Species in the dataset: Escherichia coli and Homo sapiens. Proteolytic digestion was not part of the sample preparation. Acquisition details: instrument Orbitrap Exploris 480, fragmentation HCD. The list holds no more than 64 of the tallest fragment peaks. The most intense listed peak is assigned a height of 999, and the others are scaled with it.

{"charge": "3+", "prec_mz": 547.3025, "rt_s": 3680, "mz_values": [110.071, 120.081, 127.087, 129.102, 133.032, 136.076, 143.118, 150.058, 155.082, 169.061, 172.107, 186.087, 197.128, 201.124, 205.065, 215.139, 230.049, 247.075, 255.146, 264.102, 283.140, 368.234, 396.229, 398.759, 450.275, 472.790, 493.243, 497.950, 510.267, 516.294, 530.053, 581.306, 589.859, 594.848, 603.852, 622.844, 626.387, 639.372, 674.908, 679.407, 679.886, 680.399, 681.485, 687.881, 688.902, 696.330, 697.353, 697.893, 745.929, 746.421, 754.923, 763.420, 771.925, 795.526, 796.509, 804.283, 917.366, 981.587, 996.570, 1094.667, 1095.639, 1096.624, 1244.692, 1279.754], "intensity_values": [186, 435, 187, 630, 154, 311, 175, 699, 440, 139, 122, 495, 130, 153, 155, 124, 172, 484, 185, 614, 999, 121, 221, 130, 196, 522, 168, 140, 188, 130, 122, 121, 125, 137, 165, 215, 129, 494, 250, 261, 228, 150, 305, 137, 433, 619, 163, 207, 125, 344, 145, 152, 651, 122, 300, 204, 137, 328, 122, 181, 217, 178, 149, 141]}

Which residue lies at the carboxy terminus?
Methionine [M].

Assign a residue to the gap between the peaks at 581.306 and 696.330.
The spacing comes out at 115.024. That corresponds to aspartate (D), residue mass 115.027.

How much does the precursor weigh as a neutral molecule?
The m/z less the proton mass (1.00728), all multiplied by 3, is 1638.886 Da.

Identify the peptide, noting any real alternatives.
PGQLNADLRKLAVNM (prob. 99%)

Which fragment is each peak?
y1 150.058 | y2 264.102 | y8²⁺ 472.790 | y11²⁺ 622.844 | y14²⁺ 771.925 | b2 155.082 | b3 283.140 | b4 396.229 | b5 510.267 | b6 581.306 | b7 696.330 | b11²⁺ 603.852 | b12²⁺ 639.372 | b13²⁺ 688.902 | b14²⁺ 745.929 | y2-NH3 247.075 | b5-NH3 493.243 | b11-H2O²⁺ 594.848 | a2 127.087 | a3 255.146 | internal GQ 186.087

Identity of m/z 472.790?
Peak at m/z 472.790, assigned y8²⁺: the last 8 residues (LRKLAVNM), charge 2+.

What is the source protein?
Tubulin beta-3 chain (TUBB3, Q13509, Homo sapiens), residues 243 to 257; number of other genes with the same peptide: 9.